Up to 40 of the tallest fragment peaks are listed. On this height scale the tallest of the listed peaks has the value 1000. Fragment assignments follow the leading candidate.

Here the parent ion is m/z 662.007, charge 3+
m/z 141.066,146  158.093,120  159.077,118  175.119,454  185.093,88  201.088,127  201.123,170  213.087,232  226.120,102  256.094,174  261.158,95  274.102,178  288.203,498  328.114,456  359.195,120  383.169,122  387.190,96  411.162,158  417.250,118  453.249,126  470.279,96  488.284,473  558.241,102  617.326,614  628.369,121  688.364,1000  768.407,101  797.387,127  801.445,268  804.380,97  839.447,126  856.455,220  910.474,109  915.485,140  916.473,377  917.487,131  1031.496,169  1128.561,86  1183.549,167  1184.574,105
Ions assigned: 175.119 is y1 +R, 288.203 is y2 +L, 417.250 is y3 +E, 488.284 is y4 +A, 617.326 is y5 +E, 688.364 is y6 +A, 801.445 is y7 +L, 916.473 is y8 +D, 1031.496 is y9 +D, 1128.561 is y10 +P, 159.077 is b2 +GT, 274.102 is b3 +D, 387.190 is b4 +I, 628.369 is b6 +KL, 856.455 is b9 +GGN, 1183.549 is b12 +PDD, 158.093 is y1-NH3, 470.279 is y4-H2O, 141.066 is b2-H2O, 256.094 is b3-H2O, 359.195 is a4, 185.093 is int PD-CO, 201.088 is int AE, 213.087 is int PD, 328.114 is int PDD
Sequence: GTDIKLGGNPDDLAEAELR
Confidence in the match: almost certain
Matched intensity: 78% | Cleavages seen: 14 of 18 | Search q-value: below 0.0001 | Taxon: Streptomyces peucetius | Order taken from the database: G1-T2, K5-L6, G7-N9

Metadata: The sample comes from Streptomyces peucetius subsp. caesius. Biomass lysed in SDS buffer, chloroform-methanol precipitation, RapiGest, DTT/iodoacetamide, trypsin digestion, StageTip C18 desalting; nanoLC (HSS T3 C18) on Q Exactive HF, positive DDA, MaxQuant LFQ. The enzyme used for digestion was trypsin. How were the spectra acquired? On Q Exactive HF, using HCD.